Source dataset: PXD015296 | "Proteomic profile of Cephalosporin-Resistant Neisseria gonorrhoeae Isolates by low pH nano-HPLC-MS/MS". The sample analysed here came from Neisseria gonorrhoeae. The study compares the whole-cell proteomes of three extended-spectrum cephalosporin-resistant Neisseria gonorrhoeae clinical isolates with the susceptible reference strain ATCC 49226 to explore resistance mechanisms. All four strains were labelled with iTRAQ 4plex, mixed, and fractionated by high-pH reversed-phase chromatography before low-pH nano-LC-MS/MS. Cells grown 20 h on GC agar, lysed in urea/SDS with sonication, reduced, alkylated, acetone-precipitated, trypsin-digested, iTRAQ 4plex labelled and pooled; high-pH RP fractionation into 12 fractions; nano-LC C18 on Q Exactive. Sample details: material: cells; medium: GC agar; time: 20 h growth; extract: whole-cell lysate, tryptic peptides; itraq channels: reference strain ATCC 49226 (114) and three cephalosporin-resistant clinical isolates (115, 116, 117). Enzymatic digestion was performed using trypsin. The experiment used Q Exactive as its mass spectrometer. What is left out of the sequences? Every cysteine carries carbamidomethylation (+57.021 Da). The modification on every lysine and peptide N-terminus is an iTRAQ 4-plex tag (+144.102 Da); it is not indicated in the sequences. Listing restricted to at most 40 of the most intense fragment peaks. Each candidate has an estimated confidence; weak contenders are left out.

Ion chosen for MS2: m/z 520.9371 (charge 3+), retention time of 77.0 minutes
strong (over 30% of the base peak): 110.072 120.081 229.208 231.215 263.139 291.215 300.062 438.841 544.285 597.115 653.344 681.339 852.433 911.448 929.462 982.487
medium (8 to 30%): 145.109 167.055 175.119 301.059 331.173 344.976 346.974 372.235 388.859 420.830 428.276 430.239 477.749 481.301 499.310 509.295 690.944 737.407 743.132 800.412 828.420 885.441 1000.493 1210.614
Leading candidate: ADVNHFTAAGGLPF [99%]
Monoisotopic mass: 1559.7854 Da
Error: +2.6 ppm
Bond coverage: 8 of 13
Cleavage: one end was not made by the enzyme
Order not shown by the fragments: A1-D2, A9-L12, P13-F14
Fragment matches:
681.339 → b5
544.285 → b4
263.139 → y2
911.448 → b7-H2O
929.462 → b7
110.072 → imm H
120.081 → imm F
982.487 → b8-H2O
653.344 → a5
1000.493 → b8
828.420 → b6
331.173 → b2
800.412 → a6
430.239 → b3
145.109 → cleaved tag